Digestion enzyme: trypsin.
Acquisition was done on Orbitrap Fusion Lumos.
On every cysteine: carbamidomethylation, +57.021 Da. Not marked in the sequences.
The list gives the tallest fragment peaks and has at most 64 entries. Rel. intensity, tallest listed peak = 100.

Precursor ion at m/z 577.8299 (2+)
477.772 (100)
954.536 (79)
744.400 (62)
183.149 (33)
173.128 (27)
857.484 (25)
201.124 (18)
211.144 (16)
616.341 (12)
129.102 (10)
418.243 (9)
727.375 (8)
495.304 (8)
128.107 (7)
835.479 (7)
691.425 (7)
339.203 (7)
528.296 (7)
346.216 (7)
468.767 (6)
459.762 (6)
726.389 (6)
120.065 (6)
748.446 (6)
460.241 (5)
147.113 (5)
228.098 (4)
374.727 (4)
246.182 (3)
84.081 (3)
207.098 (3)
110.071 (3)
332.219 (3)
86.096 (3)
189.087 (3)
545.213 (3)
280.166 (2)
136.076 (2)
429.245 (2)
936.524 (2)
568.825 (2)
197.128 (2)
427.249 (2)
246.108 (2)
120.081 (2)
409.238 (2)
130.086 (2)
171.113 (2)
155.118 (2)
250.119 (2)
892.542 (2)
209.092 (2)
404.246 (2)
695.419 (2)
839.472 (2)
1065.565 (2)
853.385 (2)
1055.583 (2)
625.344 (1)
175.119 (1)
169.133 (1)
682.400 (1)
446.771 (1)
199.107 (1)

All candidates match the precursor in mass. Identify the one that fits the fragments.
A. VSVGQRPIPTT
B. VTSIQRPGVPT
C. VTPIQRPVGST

Candidate C, VTPIQRPVGST.

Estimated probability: 99%
Fragment annotation: 86.10 L/I immonium, 120.07 y1, 169.13 int. PV-CO, 171.11 int. TP-CO, 173.13 a2, 183.15 int. PI-CO, 189.09 y2-H2O, 197.13 int. PV, 199.11 int. TP, 201.12 b2, 207.10 y2, 211.14 int. PI, 246.11 y3-H2O, 280.17 b3-H2O, 339.20 int. PIQ, 429.25 y8++, 460.24 y5, 468.77 y9-H2O++, 477.77 y9++, 495.30 int. PIQR, 528.30 y10++, 568.83 p-H2O++, 616.34 y6, 691.43 int. PIQRPV, 695.42 b6, 726.39 y7-H2O, 727.38 y7-NH3, 744.40 y7, 839.47 y8-H2O, 857.48 y8, 936.52 y9-H2O, 954.54 y9, 1055.58 y10